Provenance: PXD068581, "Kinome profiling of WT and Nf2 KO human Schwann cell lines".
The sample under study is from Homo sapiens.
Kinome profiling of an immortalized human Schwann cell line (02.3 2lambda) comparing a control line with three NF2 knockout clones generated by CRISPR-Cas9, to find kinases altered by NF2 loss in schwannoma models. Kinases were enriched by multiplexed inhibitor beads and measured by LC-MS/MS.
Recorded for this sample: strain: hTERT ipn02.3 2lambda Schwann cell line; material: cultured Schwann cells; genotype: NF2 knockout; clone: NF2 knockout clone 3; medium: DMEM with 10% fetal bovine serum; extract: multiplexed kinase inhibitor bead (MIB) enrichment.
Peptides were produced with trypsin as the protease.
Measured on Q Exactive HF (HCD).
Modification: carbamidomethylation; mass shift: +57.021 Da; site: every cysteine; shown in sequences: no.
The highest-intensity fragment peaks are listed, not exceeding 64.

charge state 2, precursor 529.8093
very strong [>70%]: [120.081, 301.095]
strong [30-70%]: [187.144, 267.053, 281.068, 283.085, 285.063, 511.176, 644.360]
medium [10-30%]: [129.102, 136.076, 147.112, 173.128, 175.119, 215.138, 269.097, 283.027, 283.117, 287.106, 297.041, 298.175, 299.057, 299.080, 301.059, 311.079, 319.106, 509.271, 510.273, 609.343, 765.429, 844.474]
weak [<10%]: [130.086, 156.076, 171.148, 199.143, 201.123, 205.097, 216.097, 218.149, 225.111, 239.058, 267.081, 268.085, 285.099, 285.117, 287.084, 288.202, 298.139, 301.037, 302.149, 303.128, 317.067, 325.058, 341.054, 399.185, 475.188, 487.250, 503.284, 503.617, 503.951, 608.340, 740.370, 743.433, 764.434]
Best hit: TLTVPEATVK
Probability: 0.70
Competing matches: none close
Fragment ions: a2 = 187.144, y6 = 644.360, y8 = 844.474, b2 = 215.138, y1-H2O = 129.102, y1 = 147.112, b3-H2O = 298.175, y1-NH3 = 130.086, y7 = 743.433